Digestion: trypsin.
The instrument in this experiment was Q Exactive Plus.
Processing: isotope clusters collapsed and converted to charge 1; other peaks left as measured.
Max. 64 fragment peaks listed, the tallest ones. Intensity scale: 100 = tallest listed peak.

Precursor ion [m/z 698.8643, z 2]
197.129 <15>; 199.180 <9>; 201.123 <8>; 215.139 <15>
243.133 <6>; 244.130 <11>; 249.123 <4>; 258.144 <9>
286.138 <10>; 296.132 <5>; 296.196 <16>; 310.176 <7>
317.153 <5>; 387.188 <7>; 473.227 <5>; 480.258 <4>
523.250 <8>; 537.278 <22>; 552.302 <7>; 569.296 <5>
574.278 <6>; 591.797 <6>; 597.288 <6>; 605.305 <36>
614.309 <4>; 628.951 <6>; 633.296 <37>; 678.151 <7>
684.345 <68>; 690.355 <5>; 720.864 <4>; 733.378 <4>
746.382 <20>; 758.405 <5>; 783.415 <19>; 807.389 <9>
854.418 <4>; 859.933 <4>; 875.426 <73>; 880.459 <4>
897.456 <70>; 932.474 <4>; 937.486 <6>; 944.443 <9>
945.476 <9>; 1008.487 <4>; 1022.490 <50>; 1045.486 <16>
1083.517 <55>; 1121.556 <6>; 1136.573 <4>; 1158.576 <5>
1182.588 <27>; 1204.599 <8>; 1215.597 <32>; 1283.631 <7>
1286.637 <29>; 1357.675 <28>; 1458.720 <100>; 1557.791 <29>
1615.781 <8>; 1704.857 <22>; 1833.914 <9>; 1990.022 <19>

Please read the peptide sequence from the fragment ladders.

For the precursor at m/z 698.8643 in charge state 2+, the neutral mass is 1395.714 Da.

Start at 19.018 (water plus a proton) and follow the y series from the C-terminus:
y(n) 480.258: +461.240 = unidentified residues
y(n) 537.278: +57.020 = G
y(n) 684.345: +147.067 = F
y(n) 783.415: +99.070 = V
y(n) 897.456: +114.041 = N
y(n) 1083.517: +186.061 = E(+57.02)
y(n) 1182.588: +99.071 = V
y(n) 1283.631: +101.043 = T
Interval from the last y ion to the full peptide (MH+): 113.09 = L/I

b ladder, read from the N-terminal end, beginning with a proton (1.007):
b2 215.139: +214.132 = a gap consistent with L/I + T
b(n) 614.309: +399.170 = unidentified residues

Partial sequence: LTVE(cam)NVFG{461.240}. Leu and Ile weigh the same, so both are written L.

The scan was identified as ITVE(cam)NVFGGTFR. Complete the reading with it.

GTFR accounts for the 461.240 gap (calc. 461.239).
Whole peptide: calculated 1395.715 Da, measured 1395.714.

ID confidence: 90%
Fragment matches:
mz,ion
197.129,b(2)-H2O
215.139,b(2)
296.196,b(3)-H2O
387.188,int(TVE(cam))
480.258,y(4)
537.278,y(5)
591.797,y(10)++
597.288,b(5)-NH3
614.309,b(5)
684.345,y(6)
690.355,p-NH3++
783.415,y(7)
897.456,y(8)
1083.517,y(9)
1182.588,y(10)
1204.599,b(11)-H2O
1283.631,y(11)